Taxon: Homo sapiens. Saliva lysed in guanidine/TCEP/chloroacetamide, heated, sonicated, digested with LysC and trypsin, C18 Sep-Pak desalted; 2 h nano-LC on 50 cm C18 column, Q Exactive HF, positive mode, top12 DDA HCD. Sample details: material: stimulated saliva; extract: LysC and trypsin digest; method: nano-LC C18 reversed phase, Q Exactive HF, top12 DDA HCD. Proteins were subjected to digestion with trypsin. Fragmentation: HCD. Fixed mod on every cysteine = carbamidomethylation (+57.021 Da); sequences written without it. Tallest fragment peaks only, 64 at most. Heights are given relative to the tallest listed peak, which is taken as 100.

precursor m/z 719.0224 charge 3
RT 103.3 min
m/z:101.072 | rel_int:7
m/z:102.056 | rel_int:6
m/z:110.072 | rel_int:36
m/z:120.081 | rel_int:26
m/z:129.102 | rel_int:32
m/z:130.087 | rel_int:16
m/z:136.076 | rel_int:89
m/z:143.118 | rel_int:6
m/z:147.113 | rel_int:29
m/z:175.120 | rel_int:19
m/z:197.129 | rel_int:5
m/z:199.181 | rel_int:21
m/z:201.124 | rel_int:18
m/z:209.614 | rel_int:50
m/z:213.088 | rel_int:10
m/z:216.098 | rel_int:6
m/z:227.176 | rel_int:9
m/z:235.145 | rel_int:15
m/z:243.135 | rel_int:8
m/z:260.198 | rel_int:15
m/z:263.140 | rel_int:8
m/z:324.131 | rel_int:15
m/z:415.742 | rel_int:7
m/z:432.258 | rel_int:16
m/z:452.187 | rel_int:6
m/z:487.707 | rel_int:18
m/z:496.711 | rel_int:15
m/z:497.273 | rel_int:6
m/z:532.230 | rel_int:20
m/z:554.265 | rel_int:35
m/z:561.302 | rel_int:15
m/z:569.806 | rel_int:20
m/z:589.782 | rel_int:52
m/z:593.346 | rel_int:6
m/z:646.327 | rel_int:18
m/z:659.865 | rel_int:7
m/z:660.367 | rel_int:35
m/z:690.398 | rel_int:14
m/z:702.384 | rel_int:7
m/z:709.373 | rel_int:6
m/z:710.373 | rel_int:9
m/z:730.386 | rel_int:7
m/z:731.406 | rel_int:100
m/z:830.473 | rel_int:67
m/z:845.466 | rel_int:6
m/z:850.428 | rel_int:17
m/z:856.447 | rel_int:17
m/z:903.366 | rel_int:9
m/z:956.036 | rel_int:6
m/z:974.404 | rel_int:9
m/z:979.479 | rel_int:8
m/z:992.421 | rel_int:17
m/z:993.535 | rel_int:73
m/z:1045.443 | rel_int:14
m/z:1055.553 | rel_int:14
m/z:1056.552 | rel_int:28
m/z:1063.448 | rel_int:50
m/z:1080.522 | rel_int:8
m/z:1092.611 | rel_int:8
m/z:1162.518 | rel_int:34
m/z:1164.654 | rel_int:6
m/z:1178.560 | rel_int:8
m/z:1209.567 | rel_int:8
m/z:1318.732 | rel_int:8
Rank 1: Q(deam)GHFYGETAAVYVAVEERK [99%]
Modified residues: deamidation on Q1
Formula: C97H143N25O31
Calculated monoisotopic mass: 2154.0382 Da
Organism: Homo sapiens
Neutral mass: 2154.045 Da
Order not fixed by the main ion series: Q1-H3, F4-A9, E17-R18
Fragment ions:
102.056	a1
110.072	immonium H
120.081	immonium F
129.102	y1-H2O
130.087	y1-NH3
136.076	immonium Y
147.113	y1
235.145	int(VY-CO)
263.140	int(VY)
324.131	b3
415.742	y7++
432.258	y3
452.187	b8-H2O++
487.707	b9-H2O++
496.711	b9++
497.273	y8++
532.230	b10++
561.302	y4
659.865	y12-NH3++
660.367	y5
731.406	y6
830.473	y7
903.366	b8-H2O
974.404	b9-H2O
992.421	b9
993.535	y8
1045.443	b10-H2O
1063.448	b10
1092.611	y9
1162.518	b11